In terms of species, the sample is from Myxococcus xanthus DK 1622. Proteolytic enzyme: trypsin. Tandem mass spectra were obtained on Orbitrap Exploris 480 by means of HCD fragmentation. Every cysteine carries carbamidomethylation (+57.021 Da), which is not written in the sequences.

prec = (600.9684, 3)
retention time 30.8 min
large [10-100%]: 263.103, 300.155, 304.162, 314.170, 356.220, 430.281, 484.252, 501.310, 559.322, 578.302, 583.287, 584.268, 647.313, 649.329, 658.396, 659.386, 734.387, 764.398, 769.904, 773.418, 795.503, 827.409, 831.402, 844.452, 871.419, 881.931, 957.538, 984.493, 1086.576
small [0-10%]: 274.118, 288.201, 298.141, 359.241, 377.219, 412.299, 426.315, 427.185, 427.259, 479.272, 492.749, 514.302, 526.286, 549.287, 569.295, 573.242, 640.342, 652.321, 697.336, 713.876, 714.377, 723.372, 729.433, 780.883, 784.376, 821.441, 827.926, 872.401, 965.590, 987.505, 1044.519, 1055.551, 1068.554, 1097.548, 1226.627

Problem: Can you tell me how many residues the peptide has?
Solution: Residue count: 16.

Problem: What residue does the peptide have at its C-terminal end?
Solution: Arginine (R).

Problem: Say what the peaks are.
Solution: 484.252 -> y4, 263.103 -> b2, 649.329 -> y11++, 356.220 -> EII internal, 769.904 -> y14++, 871.419 -> y7, 734.387 -> y13++, 647.313 -> y5, 984.493 -> y8, 827.409 -> y15++, 314.170 -> IAE internal, 784.376 -> y6, 549.287 -> y9++, 1226.627 -> y10, 492.749 -> y8++, 427.259 -> IAEI internal

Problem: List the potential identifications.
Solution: FDAGIAEIISHYPPDR (confidence 0.99)

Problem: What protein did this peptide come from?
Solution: NADH dehydrogenase I, E subunit (MXAN_1086, Q1DDC7), residues 14 to 29.

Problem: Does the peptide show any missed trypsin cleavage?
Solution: Missed cleavages: none.